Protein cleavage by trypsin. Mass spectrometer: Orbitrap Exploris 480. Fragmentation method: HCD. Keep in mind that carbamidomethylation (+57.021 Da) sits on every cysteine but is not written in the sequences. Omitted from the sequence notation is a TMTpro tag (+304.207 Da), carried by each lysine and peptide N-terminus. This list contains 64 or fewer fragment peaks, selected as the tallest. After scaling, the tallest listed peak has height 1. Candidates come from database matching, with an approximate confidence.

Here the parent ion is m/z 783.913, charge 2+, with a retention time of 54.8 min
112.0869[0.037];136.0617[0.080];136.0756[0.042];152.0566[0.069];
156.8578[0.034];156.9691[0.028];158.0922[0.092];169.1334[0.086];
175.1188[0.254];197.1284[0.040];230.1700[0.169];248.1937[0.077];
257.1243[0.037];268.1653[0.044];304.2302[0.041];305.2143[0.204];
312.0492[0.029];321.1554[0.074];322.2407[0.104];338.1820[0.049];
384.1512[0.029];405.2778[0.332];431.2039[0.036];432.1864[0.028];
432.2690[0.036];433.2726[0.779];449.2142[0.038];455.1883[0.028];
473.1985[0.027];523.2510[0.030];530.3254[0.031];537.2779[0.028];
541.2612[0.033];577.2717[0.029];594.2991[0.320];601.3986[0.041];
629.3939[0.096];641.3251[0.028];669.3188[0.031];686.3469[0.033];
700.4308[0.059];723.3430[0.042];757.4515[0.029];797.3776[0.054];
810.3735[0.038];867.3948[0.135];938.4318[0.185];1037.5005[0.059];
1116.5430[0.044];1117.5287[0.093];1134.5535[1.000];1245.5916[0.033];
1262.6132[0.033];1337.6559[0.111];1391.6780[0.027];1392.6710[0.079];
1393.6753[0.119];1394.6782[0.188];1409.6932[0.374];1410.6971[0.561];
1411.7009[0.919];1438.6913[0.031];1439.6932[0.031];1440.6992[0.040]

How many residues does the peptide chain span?
Residues: 12.

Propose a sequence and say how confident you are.
QPVAGSEGAQYR, probability 99%

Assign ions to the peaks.
| m/z | ion |
|---|---|
| 1134.5535 | y11+ |
| 433.2726 | b1+ |
| 405.2778 | a1+ |
| 594.2991 | y5+ |
| 175.1188 | y1+ |
| 305.2143 | intact tag |
| 938.4318 | y9+ |
| 867.3948 | y8+ |
| 629.3939 | b3+ |
| 1117.5287 | y11-NH3+ |
| 158.0922 | y1-NH3+ |
| 169.1334 | internal PV-CO |
| 321.1554 | y2-NH3+ |
| 1037.5005 | y10+ |
| 700.4308 | b4+ |
| 338.1820 | y2+ |
| 268.1653 | internal PVA |
| 1116.5430 | y11-H2O+ |
| 136.0756 | Imm-Y |
| 723.3430 | y6+ |
| 601.3986 | a3+ |
| 197.1284 | internal PV |
| 449.2142 | y3-NH3+ |
| 810.3735 | y7+ |
| 257.1243 | internal GAQ |
| 112.0869 | Imm-R-NH3 |
| 541.2612 | internal PVAGSE |
| 530.3254 | b2+ |
| 757.4515 | b5+ |
| 577.2717 | y5-NH3+ |
| 537.2779 | y4+ |